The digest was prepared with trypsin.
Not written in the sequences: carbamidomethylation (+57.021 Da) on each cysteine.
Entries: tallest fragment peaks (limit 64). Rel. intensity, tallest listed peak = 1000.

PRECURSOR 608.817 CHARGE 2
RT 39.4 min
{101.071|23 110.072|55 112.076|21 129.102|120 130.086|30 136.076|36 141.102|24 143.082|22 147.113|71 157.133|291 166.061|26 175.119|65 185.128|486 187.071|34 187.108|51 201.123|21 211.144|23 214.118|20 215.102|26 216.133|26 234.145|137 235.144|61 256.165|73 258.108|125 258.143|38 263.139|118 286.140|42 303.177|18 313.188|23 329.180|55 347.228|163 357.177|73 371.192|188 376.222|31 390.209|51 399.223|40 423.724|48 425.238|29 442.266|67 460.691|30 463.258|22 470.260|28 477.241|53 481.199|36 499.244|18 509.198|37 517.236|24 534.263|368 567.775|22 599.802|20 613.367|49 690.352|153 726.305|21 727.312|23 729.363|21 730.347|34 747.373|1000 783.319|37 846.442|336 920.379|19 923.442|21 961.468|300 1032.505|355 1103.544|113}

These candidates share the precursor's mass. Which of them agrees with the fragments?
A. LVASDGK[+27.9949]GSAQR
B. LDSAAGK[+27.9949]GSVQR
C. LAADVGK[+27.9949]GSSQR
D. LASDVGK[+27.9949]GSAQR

Selected: C, LAADVGK[+27.9949]GSSQR. b and y ions matched: 3 for A, 3 for B, 16 for C and 5 for D.

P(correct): 90%
Fragment matches:
imm. Q	101.071
internal-AA	143.082
a2+	157.133
y1+	175.119
b2+	185.128
internal-AD	187.071
internal-DV-CO	187.108
internal-GK[+27.9949]	214.118
internal-DV	215.102
b3+	256.165
internal-AAD	258.108
internal-ADV	286.140
y2+	303.177
internal-VGK[+27.9949]	313.188
internal-AADV	357.177
b4+	371.192
y3+	390.209
y8++	423.724
a5+	442.266
b5+	470.260
y4+	477.241
y5-NH3+	517.236
y5+	534.263
y6+	690.352
y7-H2O+	729.363
y7-NH3+	730.347
y7+	747.373
y8+	846.442
y9+	961.468
y10+	1032.505
y11+	1103.544